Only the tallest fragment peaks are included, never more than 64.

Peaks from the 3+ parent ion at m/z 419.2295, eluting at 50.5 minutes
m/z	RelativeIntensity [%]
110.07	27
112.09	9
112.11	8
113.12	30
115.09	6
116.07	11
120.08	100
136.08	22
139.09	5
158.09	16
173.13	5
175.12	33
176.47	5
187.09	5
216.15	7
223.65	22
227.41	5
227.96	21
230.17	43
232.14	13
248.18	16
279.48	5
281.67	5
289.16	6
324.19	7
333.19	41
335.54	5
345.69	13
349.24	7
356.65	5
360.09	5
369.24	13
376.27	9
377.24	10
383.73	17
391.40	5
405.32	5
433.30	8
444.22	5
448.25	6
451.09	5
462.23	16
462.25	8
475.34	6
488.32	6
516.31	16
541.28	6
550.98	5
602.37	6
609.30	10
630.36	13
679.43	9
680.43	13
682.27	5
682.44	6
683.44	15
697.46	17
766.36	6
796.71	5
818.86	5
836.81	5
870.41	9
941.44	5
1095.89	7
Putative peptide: [TMT6plex]-RFNFETGR
Est. probability: 99%
Modifications: a TMT 6/10/11-plex tag on the N-terminus; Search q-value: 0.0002; Neutral mass: 1254.667 Da
Matched peaks: 175.12 (y1), 232.14 (y2), 333.19 (y3), 462.23 (y4), 609.30 (y5), 870.41 (y7), 324.19 (b3²⁺), 462.25 (b5²⁺), 541.28 (b7²⁺), 158.09 (y1-NH3), 444.22 (y4-H2O), 516.31 (b2-NH3), 630.36 (b3-NH3), 112.09 (imm R-NH3), 120.08 (imm F), 230.17 (whole tag)

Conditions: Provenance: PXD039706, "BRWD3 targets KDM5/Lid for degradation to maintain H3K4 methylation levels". The sample originates from Drosophila melanogaster. The digesting enzyme was trypsin. MS instrument: Orbitrap Fusion | fragmentation: HCD.